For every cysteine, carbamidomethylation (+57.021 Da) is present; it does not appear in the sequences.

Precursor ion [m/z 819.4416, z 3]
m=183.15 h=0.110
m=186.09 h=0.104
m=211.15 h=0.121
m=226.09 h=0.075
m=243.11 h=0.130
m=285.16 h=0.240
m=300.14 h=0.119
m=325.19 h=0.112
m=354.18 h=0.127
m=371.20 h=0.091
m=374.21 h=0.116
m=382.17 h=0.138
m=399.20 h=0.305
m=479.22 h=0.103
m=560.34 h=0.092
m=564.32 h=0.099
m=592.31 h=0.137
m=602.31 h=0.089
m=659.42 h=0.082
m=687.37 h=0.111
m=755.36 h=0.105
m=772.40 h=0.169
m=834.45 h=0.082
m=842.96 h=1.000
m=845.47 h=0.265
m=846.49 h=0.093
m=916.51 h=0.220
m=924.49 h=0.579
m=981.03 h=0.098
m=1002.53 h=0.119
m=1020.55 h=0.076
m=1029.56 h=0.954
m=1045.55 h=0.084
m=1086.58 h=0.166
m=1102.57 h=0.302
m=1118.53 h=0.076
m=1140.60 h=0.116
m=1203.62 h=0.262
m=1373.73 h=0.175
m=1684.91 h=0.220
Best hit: VGQNPIYPTLGLTGEAGEVADKVK
Confidence: 99%
PTMs: none
Theoretical neutral mass: 2455.2959 Da
Mass error: +2.9 ppm
Bond coverage: 13 of 23
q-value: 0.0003
Interpreted peaks:
internal-NPI: 325.19
a4: 371.20
internal-PIY: 374.21
b4-NH3: 382.17
b4: 399.20
b5-NH3: 479.22
y5: 560.34
b6-NH3: 592.31
y12^2: 602.31
y14^2: 687.37
b7: 772.40
y17^2: 842.96
y8: 845.47
y9: 916.51
y18^2: 924.49
y19^2: 981.03
y20-H2O^2: 1020.55
y20^2: 1029.56
y10: 1045.55
y21^2: 1086.58
y11: 1102.57
b11: 1140.60
y12: 1203.62
y14: 1373.73
y17: 1684.91

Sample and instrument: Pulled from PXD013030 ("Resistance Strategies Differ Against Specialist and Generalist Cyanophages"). The peptides result from digestion with trypsin. Run on Q Exactive, fragmented with HCD.